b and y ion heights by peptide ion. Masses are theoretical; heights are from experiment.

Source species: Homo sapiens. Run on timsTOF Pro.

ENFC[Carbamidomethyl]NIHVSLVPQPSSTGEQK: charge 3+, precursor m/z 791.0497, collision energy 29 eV
417.204, 366 <y8(2+)> / 461.235, 314 <y4> / 529.759, 558 <y10(2+)> / 551.192, 128 <b4> / 551.243, 369 <b9(2+)>
562.283, 174 <y5> / 579.293, 460 <y11(2+)> / 607.785, 594 <b10(2+)> / 649.315, 360 <y6> / 657.319, 999 <b11(2+)>
665.235, 253 <b5> / 705.845, 271 <b12(2+)> / 736.347, 350 <y7> / 769.875, 280 <b13(2+)> / 797.415, 231 <y15(2+)>
833.400, 335 <y8> / 853.957, 286 <y16(2+)> / 910.979, 262 <y17(2+)> / 915.378, 79 <b7> / 961.458, 198 <y9>
990.994, 235 <y18(2+)> / 1014.446, 271 <b8> / 1058.511, 509 <y10> / 1064.528, 369 <y19(2+)> / 1101.478, 369 <b9>
1121.550, 262 <y20(2+)> / 1214.562, 104 <b10> / 1270.664, 128 <y12> / 1313.631, 143 <b11>

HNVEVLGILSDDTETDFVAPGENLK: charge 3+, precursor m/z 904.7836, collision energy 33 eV
480.220, 502 <b4> / 488.285, 708 <b9(2+)> / 579.289, 999 <b5> / 657.357, 618 <y6> / 692.373, 236 <b6>
697.352, 551 <b13(2+)> / 728.394, 454 <y7> / 749.394, 448 <b7> / 827.462, 424 <y8> / 862.478, 969 <b8>
869.910, 509 <b16(2+)> / 925.936, 448 <y17(2+)> / 974.531, 151 <y9> / 975.562, 424 <b9> / 992.979, 751 <b18(2+)>
1028.497, 690 <b19(2+)> / 1089.557, 339 <y10> / 1190.605, 557 <y11>

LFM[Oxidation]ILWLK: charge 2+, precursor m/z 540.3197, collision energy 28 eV
260.197, 189 <y2> / 261.160, 237 <b2> / 408.195, 402 <b3> / 446.276, 256 <y3> / 521.279, 424 <b4>
559.360, 168 <y4> / 634.363, 107 <b5> / 672.444, 216 <y5> / 819.480, 999 <y6> / 820.443, 344 <b6>
966.548, 338 <y7>

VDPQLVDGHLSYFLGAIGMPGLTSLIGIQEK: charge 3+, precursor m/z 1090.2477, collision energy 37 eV
574.320, 562 <y5> / 628.366, 999 <y12(2+)> / 652.366, 460 <b6> / 687.404, 176 <y6> / 988.567, 340 <y9>
1255.726, 340 <y12>

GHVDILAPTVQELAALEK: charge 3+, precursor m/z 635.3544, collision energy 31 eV
195.088, 82 <b2> / 266.160, 129 <y5(2+)> / 276.155, 101 <y2> / 294.156, 107 <b3> / 318.179, 196 <b6(2+)>
322.703, 85 <y6(2+)> / 353.698, 114 <b7(2+)> / 389.239, 94 <y3> / 402.224, 79 <b8(2+)> / 409.183, 120 <b4>
451.253, 131 <y8(2+)> / 452.748, 154 <b9(2+)> / 460.277, 162 <y4> / 500.787, 70 <y9(2+)> / 502.282, 103 <b10(2+)>
522.267, 390 <b5> / 531.314, 473 <y5> / 566.311, 105 <b11(2+)> / 599.838, 562 <y11(2+)> / 630.833, 140 <b12(2+)>
635.351, 577 <b6> / 635.356, 548 <y12(2+)> / 644.398, 503 <y6> / 687.375, 86 <b13(2+)> / 706.388, 999 <b7>
722.893, 113 <b14(2+)> / 758.412, 50 <b15(2+)> / 773.440, 480 <y7> / 803.441, 84 <b8> / 901.499, 250 <y8>
904.489, 211 <b9> / 1000.567, 174 <y9> / 1003.557, 108 <b10> / 1101.615, 88 <y10> / 1131.616, 39 <b11>
1198.668, 57 <y11> / 1260.658, 48 <b12>

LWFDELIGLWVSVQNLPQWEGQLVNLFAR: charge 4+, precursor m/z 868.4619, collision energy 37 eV
393.224, 859 <y3> / 509.296, 660 <y9(2+)> / 691.309, 999 <b5> / 719.420, 819 <y6> / 779.412, 969 <y13(2+)>
832.504, 370 <y7> / 892.976, 650 <y15(2+)> / 974.498, 740 <b8> / 1017.584, 750 <y9> / 1146.627, 490 <y10>

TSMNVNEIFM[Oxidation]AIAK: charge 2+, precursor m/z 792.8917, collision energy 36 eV
218.150, 192 <y2> / 331.234, 412 <y3> / 402.271, 37 <y4> / 434.170, 257 <b4> / 533.239, 285 <b5>
549.307, 184 <y5> / 647.282, 228 <b6> / 696.375, 999 <y6> / 776.324, 302 <b7> / 809.459, 608 <y7>
889.408, 400 <b8> / 938.502, 408 <y8> / 1036.477, 163 <b9> / 1052.544, 489 <y9> / 1151.613, 139 <y10>
1265.656, 310 <y11>

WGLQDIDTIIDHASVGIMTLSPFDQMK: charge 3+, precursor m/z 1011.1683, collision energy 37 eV
713.362, 650 <b6> / 832.918, 979 <b15(2+)> / 852.392, 582 <y7> / 917.970, 999 <b17(2+)> / 965.476, 417 <y8>
1066.524, 989 <y9> / 1478.727, 330 <b13>

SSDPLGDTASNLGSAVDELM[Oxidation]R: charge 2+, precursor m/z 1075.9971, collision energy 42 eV
322.154, 977 <y2> / 387.151, 945 <b4> / 500.235, 923 <b5> / 564.281, 261 <y4> / 679.308, 586 <y5>
773.331, 999 <b8> / 778.376, 434 <y6> / 844.368, 456 <b9> / 849.413, 608 <y7> / 931.400, 445 <b10>
936.445, 445 <y8> / 993.467, 793 <y9> / 1158.527, 391 <b12> / 1220.594, 521 <y11> / 1307.626, 467 <y12>
1472.686, 500 <b16>

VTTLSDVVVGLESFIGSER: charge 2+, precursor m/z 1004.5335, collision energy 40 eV
448.215, 550 <y4> / 502.287, 596 <b5> / 561.299, 614 <y5> / 617.314, 641 <b6> / 708.367, 522 <y6>
716.383, 760 <b7> / 795.400, 907 <y7> / 815.451, 348 <b8> / 914.519, 312 <b9> / 924.442, 990 <y8>
1084.625, 82 <b11> / 1094.548, 999 <y10> / 1193.616, 348 <y11> / 1292.684, 312 <y12>

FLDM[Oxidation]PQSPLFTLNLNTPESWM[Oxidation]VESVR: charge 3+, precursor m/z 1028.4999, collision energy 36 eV
376.187, 280 <b3> / 523.222, 608 <b4> / 589.330, 573 <y5> / 618.290, 999 <y10(2+)> / 736.366, 117 <y6>
748.333, 514 <b6> / 782.377, 648 <y13(2+)> / 835.365, 374 <b7> / 932.418, 350 <b8> / 946.465, 596 <y16(2+)>
1009.477, 304 <y8> / 1138.520, 625 <y9> / 1235.573, 304 <y10> / 1293.618, 310 <b11>

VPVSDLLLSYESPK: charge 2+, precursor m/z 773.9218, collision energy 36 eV
244.166, 760 <y2> / 331.198, 999 <y3> / 383.229, 57 <b4> / 460.240, 446 <y4> / 498.256, 659 <b5>
611.340, 421 <b6> / 623.304, 591 <y5> / 710.336, 182 <y6> / 724.424, 616 <b7> / 823.420, 635 <y7>
837.508, 672 <b8> / 936.504, 559 <y8> / 1049.588, 484 <y9> / 1164.615, 754 <y10> / 1251.647, 352 <y11>
1303.678, 584 <b12> / 1350.715, 258 <y12>